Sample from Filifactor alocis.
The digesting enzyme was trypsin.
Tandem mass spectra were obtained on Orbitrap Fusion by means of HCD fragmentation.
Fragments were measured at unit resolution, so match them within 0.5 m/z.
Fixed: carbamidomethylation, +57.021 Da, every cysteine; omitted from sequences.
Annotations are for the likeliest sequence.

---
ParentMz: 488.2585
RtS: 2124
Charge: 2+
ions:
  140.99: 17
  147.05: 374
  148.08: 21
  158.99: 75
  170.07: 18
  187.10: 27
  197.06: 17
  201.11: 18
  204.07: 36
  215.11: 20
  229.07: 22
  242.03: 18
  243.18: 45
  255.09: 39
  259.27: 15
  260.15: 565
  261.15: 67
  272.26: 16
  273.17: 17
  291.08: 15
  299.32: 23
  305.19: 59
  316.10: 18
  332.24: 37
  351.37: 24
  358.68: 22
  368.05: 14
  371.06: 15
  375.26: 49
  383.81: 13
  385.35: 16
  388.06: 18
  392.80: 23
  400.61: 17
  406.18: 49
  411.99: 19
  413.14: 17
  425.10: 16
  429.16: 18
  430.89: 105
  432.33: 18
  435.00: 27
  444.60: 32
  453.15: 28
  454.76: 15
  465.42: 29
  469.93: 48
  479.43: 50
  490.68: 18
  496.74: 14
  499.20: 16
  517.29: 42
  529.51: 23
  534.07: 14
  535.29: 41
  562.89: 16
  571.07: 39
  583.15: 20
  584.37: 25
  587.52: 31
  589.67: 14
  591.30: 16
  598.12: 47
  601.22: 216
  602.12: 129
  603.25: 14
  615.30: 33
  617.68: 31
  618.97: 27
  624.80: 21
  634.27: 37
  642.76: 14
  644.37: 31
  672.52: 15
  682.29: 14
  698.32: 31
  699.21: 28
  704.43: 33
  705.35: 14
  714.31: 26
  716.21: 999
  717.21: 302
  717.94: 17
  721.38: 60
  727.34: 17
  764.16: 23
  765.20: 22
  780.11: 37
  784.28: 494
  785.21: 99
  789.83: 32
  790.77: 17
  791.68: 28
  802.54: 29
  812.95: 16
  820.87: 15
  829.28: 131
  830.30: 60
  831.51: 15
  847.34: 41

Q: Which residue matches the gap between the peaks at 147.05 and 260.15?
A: The gap comes to 113.10. The residue that fits is leucine or isoleucine (L/I), residue mass 113.08.

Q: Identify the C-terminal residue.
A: Residue: lysine (K).

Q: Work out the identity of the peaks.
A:
| m/z | ion |
|---|---|
| 147.05 | y1+ +K |
| 260.15 | y2+ +L |
| 375.26 | y3+ +D |
| 430.89 | y7++ |
| 601.22 | b5+ |
| 716.21 | b6+ +D |
| 829.28 | b7+ +L |
| 255.09 | b2-NH3+ |
| 698.32 | b6-H2O+ |
| 717.21 | b6+ 13C |
| 830.30 | b7+ 13C |

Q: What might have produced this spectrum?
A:
  DRLTDDLK (confident)

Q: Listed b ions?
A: b5, b6 and b7.